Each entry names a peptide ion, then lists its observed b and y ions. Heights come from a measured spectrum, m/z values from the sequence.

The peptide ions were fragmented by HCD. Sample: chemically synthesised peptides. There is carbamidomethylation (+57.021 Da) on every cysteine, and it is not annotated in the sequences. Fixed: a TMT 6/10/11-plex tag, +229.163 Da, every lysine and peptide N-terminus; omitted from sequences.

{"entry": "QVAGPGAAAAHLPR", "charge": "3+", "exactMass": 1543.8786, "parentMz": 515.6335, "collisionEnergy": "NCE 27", "msms": {"175.12": [22, "y1"], "261.66": [46, "y4(2+)"], "272.17": [39, "y2"], "297.18": [27, "y5(2+)"], "332.70": [44, "y6(2+)"], "358.23": [10, "b1"], "368.22": [46, "y7(2+)"], "385.26": [34, "y3"], "403.74": [20, "y8(2+)"], "432.25": [5, "y9(2+)"], "457.30": [17, "b2"], "480.77": [44, "y10(2+)"], "509.28": [27, "y11(2+)"], "522.31": [90, "y4"], "528.33": [37, "b3"], "544.80": [5, "y12(2+)"], "580.82": [39, "b11(2+)"], "585.36": [100, "b4"], "593.35": [71, "y5"], "664.39": [78, "y6"], "735.43": [49, "y7"], "739.43": [54, "b6"], "806.46": [12, "y8"], "810.47": [29, "b7"], "863.48": [20, "y9"], "881.50": [17, "b8"], "952.54": [12, "b9"], "1017.56": [2, "y11"], "1023.58": [15, "b10"]}}

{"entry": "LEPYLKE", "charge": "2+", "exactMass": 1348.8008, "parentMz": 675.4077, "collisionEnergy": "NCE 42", "msms": {"343.25": [74, "b1"], "391.24": [2, "y4(2+)"], "472.30": [100, "b2"], "505.32": [44, "y2"], "569.35": [10, "b3"], "601.88": [5, "b6(2+)"], "618.40": [25, "y3"], "732.41": [21, "b4"], "781.47": [9, "y4"], "845.50": [12, "b5"], "878.52": [56, "y5"], "1007.56": [10, "y6"]}}

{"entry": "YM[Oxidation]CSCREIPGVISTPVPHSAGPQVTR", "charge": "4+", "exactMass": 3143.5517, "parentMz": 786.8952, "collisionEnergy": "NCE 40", "msms": {"175.12": [24, "y1"], "276.17": [4, "y2"], "329.19": [1, "y6(2+)"], "375.24": [3, "y3"], "393.23": [8, "b1"], "476.75": [19, "y9(2+)"], "525.28": [12, "y10(2+)"], "540.27": [4, "b2"], "600.35": [11, "y5"], "616.76": [8, "b7(2+)"], "623.34": [2, "y12(2+)"], "657.37": [23, "y6"], "673.30": [17, "b8(2+)"], "728.40": [39, "y7"], "733.41": [4, "y21(3+)"], "750.34": [54, "b10(2+)"], "786.75": [4, "y22(3+)"], "799.87": [62, "b11(2+)"], "815.44": [100, "y8"], "856.41": [15, "b12(2+)"], "899.93": [14, "b13(2+)"], "950.45": [10, "b14(2+)"], "952.50": [28, "y9"], "1048.51": [5, "b16(2+)"], "1049.55": [88, "y10"], "1148.62": [8, "y11"], "1245.67": [15, "y12"], "1345.59": [2, "b8"]}}

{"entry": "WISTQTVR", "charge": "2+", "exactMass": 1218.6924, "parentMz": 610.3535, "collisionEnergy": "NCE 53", "msms": {"175.12": [98, "y1"], "274.19": [17, "y2"], "375.24": [6, "y3"], "416.25": [100, "b1"], "503.29": [4, "y4"], "529.33": [44, "b2"], "604.34": [3, "y5"], "616.37": [27, "b3"], "691.37": [5, "y6"], "717.41": [7, "b4"], "804.46": [3, "y7"], "845.47": [3, "b5"]}}

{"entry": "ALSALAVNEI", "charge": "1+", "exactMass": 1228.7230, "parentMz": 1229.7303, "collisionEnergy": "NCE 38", "msms": {"301.21": [43, "b1"], "414.29": [37, "b2"], "501.32": [63, "b3"], "572.36": [100, "b4"], "685.44": [83, "b5"], "756.48": [61, "b6"], "855.55": [13, "b7"], "969.59": [6, "b8"]}}

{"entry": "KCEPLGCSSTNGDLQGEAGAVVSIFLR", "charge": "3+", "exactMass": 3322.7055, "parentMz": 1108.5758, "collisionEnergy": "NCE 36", "msms": {"175.12": [21, "y1"], "288.20": [5, "y2"], "294.22": [1, "b1(2+)"], "374.23": [3, "b2(2+)"], "435.27": [15, "y3"], "438.75": [23, "b3(2+)"], "487.28": [11, "b4(2+)"], "543.82": [24, "b5(2+)"], "548.36": [7, "y4"], "572.33": [10, "b6(2+)"], "581.33": [1, "y11(2+)"], "587.43": [12, "b1"], "635.39": [22, "y5"], "652.35": [20, "b7(2+)"], "695.86": [18, "b8(2+)"], "734.46": [23, "y6"], "739.38": [17, "b9(2+)"], "747.46": [5, "b2"], "789.90": [13, "b10(2+)"], "833.52": [17, "y7"], "846.93": [25, "b11(2+)"], "875.44": [11, "b12(2+)"], "876.50": [34, "b3"], "904.56": [11, "y8"], "932.95": [100, "b13(2+)"], "961.58": [46, "y9"], "967.50": [3, "y19(2+)"], "973.55": [3, "b4"], "989.49": [21, "b14(2+)"], "1032.62": [51, "y10"], "1053.52": [19, "b15(2+)"], "1082.03": [6, "b16(2+)"], "1086.64": [19, "b5"], "1119.54": [1, "y22(2+)"], "1143.66": [11, "b6"], "1146.55": [11, "b17(2+)"], "1161.66": [19, "y11"], "1182.07": [4, "b18(2+)"], "1210.58": [6, "b19(2+)"], "1218.68": [88, "y12"], "1246.10": [5, "b20(2+)"], "1303.69": [6, "b7"], "1346.74": [32, "y13"], "1390.72": [5, "b8"], "1459.83": [18, "y14"], "1477.75": [3, "b9"], "1574.85": [5, "y15"], "1575.30": [2, "b26(2+)"], "1631.88": [9, "y16"], "1692.84": [2, "b11"], "1745.92": [5, "y17"], "1864.89": [3, "b13"]}}

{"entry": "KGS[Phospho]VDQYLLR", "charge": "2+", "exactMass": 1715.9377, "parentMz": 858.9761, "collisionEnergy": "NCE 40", "msms": {"175.12": [60, "y1"], "288.20": [13, "y2"], "401.29": [7, "y3"], "513.28": [4, "b5(2+)"], "564.35": [8, "y4"], "587.43": [18, "b1"], "644.45": [7, "b2"], "658.84": [4, "b7(2+)"], "692.41": [100, "y5"], "807.44": [6, "y6"], "906.50": [9, "y7"]}}

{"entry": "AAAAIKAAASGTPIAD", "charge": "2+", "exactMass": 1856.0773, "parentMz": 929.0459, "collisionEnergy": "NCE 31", "msms": {"205.08": [1, "y2"], "301.21": [7, "b1"], "318.17": [1, "y3"], "372.24": [6, "b2"], "415.22": [31, "y4"], "443.28": [6, "b3"], "514.32": [7, "b4"], "516.27": [2, "y5"], "563.87": [13, "b8(2+)"], "599.39": [17, "b9(2+)"], "627.40": [6, "b5"], "642.91": [15, "b10(2+)"], "660.32": [1, "y7"], "671.42": [15, "b11(2+)"], "721.94": [100, "b12(2+)"], "731.36": [1, "y8"], "770.47": [3, "b13(2+)"], "827.01": [44, "b14(2+)"], "862.53": [29, "b15(2+)"], "984.66": [4, "b6"], "1055.70": [3, "b7"], "1126.73": [4, "b8"], "1197.77": [4, "b9"], "1230.69": [2, "y11"], "1284.80": [2, "b10"], "1341.83": [2, "b11"], "1343.77": [1, "y12"], "1442.87": [9, "b12"]}}

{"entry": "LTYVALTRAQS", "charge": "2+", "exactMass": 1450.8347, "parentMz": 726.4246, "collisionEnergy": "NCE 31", "msms": {"234.11": [9, "y2"], "305.15": [6, "y3"], "343.25": [100, "b1"], "444.30": [40, "b2"], "461.25": [6, "y4"], "562.29": [10, "y5"], "574.36": [53, "b8(2+)"], "607.37": [33, "b3"], "609.87": [15, "b9(2+)"], "673.90": [80, "b10(2+)"], "675.38": [13, "y6"], "706.43": [40, "b4"], "746.42": [40, "y7"], "777.47": [39, "b5"], "845.48": [23, "y8"], "890.55": [21, "b6"], "991.60": [8, "b7"], "1008.55": [23, "y9"], "1109.59": [56, "y10"]}}

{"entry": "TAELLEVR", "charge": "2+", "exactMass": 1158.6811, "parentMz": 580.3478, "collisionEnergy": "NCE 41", "msms": {"175.12": [73, "y1"], "274.19": [100, "y2"], "331.22": [16, "b1"], "402.26": [14, "b2"], "403.23": [4, "y3"], "516.31": [5, "y4"], "531.30": [82, "b3"], "629.40": [18, "y5"], "644.38": [82, "b4"], "757.47": [39, "b5"], "829.48": [14, "y7"], "886.51": [30, "b6"]}}

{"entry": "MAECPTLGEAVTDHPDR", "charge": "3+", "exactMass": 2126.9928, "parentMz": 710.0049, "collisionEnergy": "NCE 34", "msms": {"175.12": [17, "y1"], "262.63": [7, "y4(2+)"], "290.15": [2, "y2"], "320.15": [2, "y5(2+)"], "361.21": [6, "b1"], "370.67": [8, "y6(2+)"], "387.20": [29, "y3"], "420.20": [6, "y7(2+)"], "432.25": [11, "b2"], "455.72": [9, "y8(2+)"], "520.24": [2, "y9(2+)"], "524.26": [76, "y4"], "548.75": [7, "y10(2+)"], "561.29": [43, "b3"], "605.30": [4, "y11(2+)"], "639.28": [11, "y5"], "721.32": [100, "b4"], "740.33": [34, "y6"], "818.37": [1, "b5"], "839.40": [23, "y7"], "871.41": [1, "b14(2+)"], "910.44": [24, "y8"], "919.42": [39, "b6"], "977.45": [2, "b16(2+)"], "1032.51": [8, "b7"], "1039.48": [11, "y9"], "1089.53": [7, "b8"], "1096.50": [57, "y10"], "1209.59": [14, "y11"], "1218.57": [6, "b9"], "1289.61": [4, "b10"], "1310.63": [3, "y12"], "1388.68": [1, "b11"], "1407.69": [2, "y13"], "1604.75": [1, "b13"]}}

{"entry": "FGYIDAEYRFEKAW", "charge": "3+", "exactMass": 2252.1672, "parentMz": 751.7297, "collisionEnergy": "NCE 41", "msms": {"205.10": [15, "y1"], "276.13": [10, "y2"], "377.24": [52, "b1"], "434.26": [54, "b2"], "533.31": [5, "y6(2+)"], "597.32": [89, "b3"], "614.84": [63, "y7(2+)"], "633.39": [30, "y3"], "672.84": [6, "b9(2+)"], "679.36": [2, "y8(2+)"], "710.41": [20, "b4"], "714.88": [44, "y9(2+)"], "746.38": [2, "b10(2+)"], "762.43": [17, "y4"], "772.39": [4, "y10(2+)"], "810.90": [5, "b11(2+)"], "825.43": [100, "b5"], "828.93": [2, "y11(2+)"], "896.47": [25, "b6"], "909.50": [24, "y5"], "938.98": [9, "y13(2+)"], "1025.51": [26, "b7"], "1188.58": [4, "b8"], "1228.67": [2, "y7"], "1428.75": [2, "y9"]}}

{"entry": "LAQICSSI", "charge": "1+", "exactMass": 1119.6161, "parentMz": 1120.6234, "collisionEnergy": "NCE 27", "msms": {"343.25": [30, "b1"], "414.29": [34, "b2"], "466.20": [5, "y4"], "542.35": [87, "b3"], "579.28": [3, "y5"], "655.43": [100, "b4"], "707.34": [2, "y6"], "778.38": [4, "y7"], "815.46": [56, "b5"], "902.50": [40, "b6"], "989.53": [43, "b7"]}}

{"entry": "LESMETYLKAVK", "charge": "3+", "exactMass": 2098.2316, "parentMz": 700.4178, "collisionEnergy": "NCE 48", "msms": {"343.25": [76, "b1"], "376.28": [100, "y1"], "452.32": [8, "y4(2+)"], "472.30": [65, "b2"], "475.34": [35, "y2"], "508.87": [5, "y5(2+)"], "546.38": [53, "y3"], "559.33": [51, "b3"], "590.40": [4, "y6(2+)"], "640.92": [3, "y7(2+)"], "690.37": [26, "b4"], "705.44": [6, "y8(2+)"], "777.44": [7, "b9(2+)"], "812.95": [3, "b10(2+)"], "814.48": [4, "y10(2+)"], "819.41": [41, "b5"], "903.64": [6, "y4"], "920.46": [30, "b6"], "1016.72": [3, "y5"], "1083.52": [15, "b7"], "1196.61": [9, "b8"]}}